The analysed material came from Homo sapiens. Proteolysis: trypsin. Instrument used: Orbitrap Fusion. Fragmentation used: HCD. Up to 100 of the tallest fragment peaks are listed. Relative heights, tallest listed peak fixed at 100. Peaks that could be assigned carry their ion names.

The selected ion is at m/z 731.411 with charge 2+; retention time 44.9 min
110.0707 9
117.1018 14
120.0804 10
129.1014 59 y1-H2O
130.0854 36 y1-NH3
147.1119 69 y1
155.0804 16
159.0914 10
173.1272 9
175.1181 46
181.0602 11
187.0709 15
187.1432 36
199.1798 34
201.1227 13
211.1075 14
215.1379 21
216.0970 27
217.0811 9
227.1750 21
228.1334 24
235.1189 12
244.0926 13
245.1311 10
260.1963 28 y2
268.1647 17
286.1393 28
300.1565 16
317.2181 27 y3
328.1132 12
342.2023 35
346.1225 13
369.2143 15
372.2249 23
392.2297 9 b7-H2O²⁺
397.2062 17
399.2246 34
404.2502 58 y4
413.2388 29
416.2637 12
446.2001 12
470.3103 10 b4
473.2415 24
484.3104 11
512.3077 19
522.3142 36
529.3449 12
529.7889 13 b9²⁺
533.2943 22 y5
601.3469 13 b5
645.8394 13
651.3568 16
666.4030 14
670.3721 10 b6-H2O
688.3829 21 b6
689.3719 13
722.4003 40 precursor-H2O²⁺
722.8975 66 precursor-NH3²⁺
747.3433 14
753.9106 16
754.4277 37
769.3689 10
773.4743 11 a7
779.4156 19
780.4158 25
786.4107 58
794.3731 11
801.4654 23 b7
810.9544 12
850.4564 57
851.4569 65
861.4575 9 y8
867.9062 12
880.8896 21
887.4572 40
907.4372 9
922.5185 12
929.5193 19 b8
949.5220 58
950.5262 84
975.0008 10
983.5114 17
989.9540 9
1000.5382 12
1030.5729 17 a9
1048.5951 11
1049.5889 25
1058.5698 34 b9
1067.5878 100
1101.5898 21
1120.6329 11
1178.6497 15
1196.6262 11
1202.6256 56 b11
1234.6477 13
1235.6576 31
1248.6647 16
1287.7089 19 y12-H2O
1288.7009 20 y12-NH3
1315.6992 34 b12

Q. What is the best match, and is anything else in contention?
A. RLTVMSLQESGLK
Assignment confidence: 99%
Looks chimeric with: VQDTEISLQQQQQHLQLR (3+, m/z 731.38): 175.1181 is y1, 228.1334 is b2, 416.2637 is y3, 529.3449 is y4, 666.4030 is y5, 922.5185 is y7